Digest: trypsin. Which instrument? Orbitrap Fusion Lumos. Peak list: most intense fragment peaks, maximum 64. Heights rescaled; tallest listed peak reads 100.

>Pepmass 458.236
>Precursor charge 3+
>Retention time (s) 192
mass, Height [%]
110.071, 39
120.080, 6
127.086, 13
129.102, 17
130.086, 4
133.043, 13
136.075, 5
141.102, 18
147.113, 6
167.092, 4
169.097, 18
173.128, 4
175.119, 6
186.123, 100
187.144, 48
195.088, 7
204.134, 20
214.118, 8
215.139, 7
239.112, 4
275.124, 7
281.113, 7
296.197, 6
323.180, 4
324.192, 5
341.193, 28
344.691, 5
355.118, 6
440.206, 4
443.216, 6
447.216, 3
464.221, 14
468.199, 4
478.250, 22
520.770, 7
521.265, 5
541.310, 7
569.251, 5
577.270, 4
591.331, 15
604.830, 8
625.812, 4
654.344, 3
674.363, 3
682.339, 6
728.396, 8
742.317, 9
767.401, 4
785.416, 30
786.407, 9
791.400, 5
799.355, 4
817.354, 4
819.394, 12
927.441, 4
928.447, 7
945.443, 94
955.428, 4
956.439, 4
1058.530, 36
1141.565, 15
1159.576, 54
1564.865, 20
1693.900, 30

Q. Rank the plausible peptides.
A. NVTLC[+57.0215]GHLHHGK (prob. 99%)

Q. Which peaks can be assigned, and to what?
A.
110.071 → immonium H
129.102 → y1-18
130.086 → y1-17
133.043 → immonium C(cam)
147.113 → y1
167.092 → int(GH-28)
186.123 → a2
187.144 → int(TL-28)
195.088 → int(GH)
204.134 → y2
214.118 → b2
215.139 → int(TL)
275.124 → int(HH)
323.180 → y3-18
341.193 → y3
355.118 → int(C[+57.0215]GH)
468.199 → int(LC[+57.0215]GH)
478.250 → y4
591.331 → y5
728.396 → y6
785.416 → y7
945.443 → y8
1058.530 → y9
1141.565 → y10-18
1159.576 → y10

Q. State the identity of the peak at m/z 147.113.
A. The peak at m/z 147.113 is the ion y1, which here means the last residue (K), charge 1+.

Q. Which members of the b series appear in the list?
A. b2.

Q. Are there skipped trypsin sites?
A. No missed cleavages.

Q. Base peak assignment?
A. Peak m/z 186.123 -> a2: the first 2 residues (NV), charge 1+, minus CO.